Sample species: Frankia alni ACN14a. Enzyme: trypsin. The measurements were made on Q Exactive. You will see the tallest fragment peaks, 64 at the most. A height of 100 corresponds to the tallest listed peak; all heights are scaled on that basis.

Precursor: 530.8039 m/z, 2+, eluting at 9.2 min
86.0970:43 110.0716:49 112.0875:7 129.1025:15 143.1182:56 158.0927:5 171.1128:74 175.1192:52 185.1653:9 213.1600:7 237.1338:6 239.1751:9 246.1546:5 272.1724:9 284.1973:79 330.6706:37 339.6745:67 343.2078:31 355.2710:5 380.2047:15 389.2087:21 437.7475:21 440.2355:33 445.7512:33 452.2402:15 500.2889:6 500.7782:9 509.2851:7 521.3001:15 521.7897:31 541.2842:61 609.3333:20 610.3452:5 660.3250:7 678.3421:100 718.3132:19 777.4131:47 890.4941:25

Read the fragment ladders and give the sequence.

The neutral mass is 1059.593 Da for the 2+ precursor at m/z 530.8039.

Take water plus a proton (19.018) as the start and read the y series from the C-terminus:
y1 175.1192: +156.1014 = R
y2 246.1546: +71.0354 = A
y4 440.2355: +194.0809 = a gap that could be G + H
y5 541.2842: +101.0487 = T
y6 678.3421: +137.0579 = H
y7 777.4131: +99.0710 = V
y8 890.4941: +113.0810 = L/I
Delta (MH+ - last y): 170.11 = a gap that could be A + V, or G + L/I

b series (read from the N-terminus; start 1.007, a proton):
b2 171.1128: +170.1055 = a gap that could be A + V, or G + L/I
b3 284.1973: +113.0845 = L/I

So far the sequence reads [gap 170.1055]LVHT[gap 194.0809]AR, with masses in place of the unread parts. Each L may be isoleucine.

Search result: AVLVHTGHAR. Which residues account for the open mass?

170.1055: AV, 170.106 by calculation
194.0809: GH, 194.080 by calculation
Whole peptide: calculated 1059.594 Da, measured 1059.593.

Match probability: 99%
Marked peaks: 86.10 immonium L/I; 110.07 immonium H; 112.09 immonium R-NH3; 143.12 a2+; 158.09 y1-NH3+; 171.11 b2+; 175.12 y1+; 185.17 internal VL-CO; 213.16 internal VL; 237.13 internal VH; 246.15 y2+; 284.20 b3+; 330.67 y6-H2O++; 339.67 y6++; 380.20 y7-H2O++; 389.21 y7++; 440.24 y4+; 445.75 y8++; 541.28 y5+; 678.34 y6+; 777.41 y7+; 890.49 y8+